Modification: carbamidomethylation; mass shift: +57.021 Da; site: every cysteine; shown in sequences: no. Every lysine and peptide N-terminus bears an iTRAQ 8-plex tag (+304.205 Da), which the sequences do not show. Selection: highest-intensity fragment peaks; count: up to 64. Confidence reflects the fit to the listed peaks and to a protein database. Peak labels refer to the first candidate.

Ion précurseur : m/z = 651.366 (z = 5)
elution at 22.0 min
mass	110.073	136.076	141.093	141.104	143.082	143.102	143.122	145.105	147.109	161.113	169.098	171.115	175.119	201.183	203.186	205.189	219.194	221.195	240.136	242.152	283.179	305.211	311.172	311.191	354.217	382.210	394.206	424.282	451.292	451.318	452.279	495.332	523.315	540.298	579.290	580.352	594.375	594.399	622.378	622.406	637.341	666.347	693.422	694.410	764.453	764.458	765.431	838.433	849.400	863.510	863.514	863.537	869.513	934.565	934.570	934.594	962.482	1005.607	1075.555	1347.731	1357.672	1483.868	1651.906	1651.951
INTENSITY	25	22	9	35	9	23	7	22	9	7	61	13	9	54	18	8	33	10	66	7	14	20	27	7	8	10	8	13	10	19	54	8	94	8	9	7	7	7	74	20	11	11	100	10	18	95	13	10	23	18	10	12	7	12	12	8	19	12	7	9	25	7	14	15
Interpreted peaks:
y(1) +K	451.318
y(2) +E	580.352
y(4) +EE	838.433
y(8)	1483.868
y(10) +PA	1651.951
b(1) +F	452.279
b(2) +A	523.315
b(3) +V	622.378
b(4) +A	693.422
b(5) +A	764.458
b(6) +V	863.537
b(7) +A	934.565
b(8) +A	1005.607
a(1)	424.282
a(2)	495.332
a(3)	594.399
int(AAP)	240.136
int(AVA)	242.152
int(AAPA)	311.172
int(PAAAA)	382.210
cleaved tag	305.211
Sequence: FAVAAVAAPAAATGGAPAAAAKEEEK, 99%
Elemental formula: C124[13C]21H238N37[15N]3O43 | Monoisotopic mass: 3251.8282 Da | Source protein: 60S acidic ribosomal protein P0 (Ahy_B06g085769, A0A444YVI6) | Protein's organism: Arachis hypogaea | Residues whose order the peaks leave open: P9-A16, P17-A18, A19-K22

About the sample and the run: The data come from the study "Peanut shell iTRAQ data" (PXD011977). Taxonomy: Arachis hypogaea. Sample details: run type: fraction series; material: shell; extract: high-pH reversed-phase peptide fraction; itraq channels: mixed treatment conditions. Cleaved with trypsin. Source instrument: TripleTOF 5600.